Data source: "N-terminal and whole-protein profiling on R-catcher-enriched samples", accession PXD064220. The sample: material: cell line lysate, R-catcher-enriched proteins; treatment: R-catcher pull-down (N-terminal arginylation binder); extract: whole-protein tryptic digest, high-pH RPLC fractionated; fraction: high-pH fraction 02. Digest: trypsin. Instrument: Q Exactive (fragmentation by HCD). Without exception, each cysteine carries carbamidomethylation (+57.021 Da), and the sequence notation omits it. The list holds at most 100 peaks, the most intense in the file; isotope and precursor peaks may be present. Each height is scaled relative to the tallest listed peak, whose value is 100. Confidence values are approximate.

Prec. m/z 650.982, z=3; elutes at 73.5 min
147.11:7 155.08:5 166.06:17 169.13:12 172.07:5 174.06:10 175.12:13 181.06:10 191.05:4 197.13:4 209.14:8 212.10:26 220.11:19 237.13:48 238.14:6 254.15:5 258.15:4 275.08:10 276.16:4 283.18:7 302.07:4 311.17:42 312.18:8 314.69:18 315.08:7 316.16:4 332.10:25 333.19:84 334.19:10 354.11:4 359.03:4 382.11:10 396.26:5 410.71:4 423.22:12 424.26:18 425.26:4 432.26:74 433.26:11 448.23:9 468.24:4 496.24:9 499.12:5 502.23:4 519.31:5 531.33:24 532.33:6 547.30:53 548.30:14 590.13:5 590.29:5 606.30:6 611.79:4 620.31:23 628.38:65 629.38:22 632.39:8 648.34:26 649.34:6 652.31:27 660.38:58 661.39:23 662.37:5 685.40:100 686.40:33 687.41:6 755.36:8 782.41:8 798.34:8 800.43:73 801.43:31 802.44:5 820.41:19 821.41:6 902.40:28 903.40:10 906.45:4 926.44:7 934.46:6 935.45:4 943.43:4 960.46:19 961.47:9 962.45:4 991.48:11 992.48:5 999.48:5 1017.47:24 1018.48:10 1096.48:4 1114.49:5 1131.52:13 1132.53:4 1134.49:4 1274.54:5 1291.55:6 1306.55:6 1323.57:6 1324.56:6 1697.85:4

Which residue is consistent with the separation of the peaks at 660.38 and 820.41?
The step is 160.03; cysteine (C) with carbamidomethylation has residue mass 160.03 and matches it.

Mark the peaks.
155.08 is int GP, 169.13 is int PV-CO, 172.07 is int NG, 175.12 is y1, 197.13 is int PV, 209.14 is a2, 212.10 is int PN, 237.13 is b2, 238.14 is b2+i, 254.15 is int GPV, 258.15 is int VGT, 275.08 is int CN, 276.16 is y2, 311.17 is int PNV, 312.18 is int PNV+i, 314.69 is y6(2+), 316.16 is y3-NH3, 332.10 is int GCN, 333.19 is y3, 334.19 is y3+i, 410.71 is b7(2+), 424.26 is int PNVI, 425.26 is int PNVI+i, 432.26 is y4, 433.26 is y4+i, 448.23 is b4, 519.31 is a5, 531.33 is y5, 532.33 is y5+i, 547.30 is b5, 548.30 is b5+i, 628.38 is y6, 629.38 is y6+i, 632.39 is a6, 660.38 is b6, 661.39 is b6+i, 685.40 is y7, 686.40 is y7+i, 687.41 is y7+2i, 782.41 is y8-NH3, 820.41 is b7, 821.41 is b7+i, 1114.49 is y11-NH3, 1131.52 is y11, 1132.53 is y11+i, 1134.49 is b10-H2O, 1274.54 is y12-NH3, 1291.55 is y12, 1323.57 is b12, 1324.56 is b12+i

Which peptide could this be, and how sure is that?
VHPNVICDGCNGPVVGTR (99%)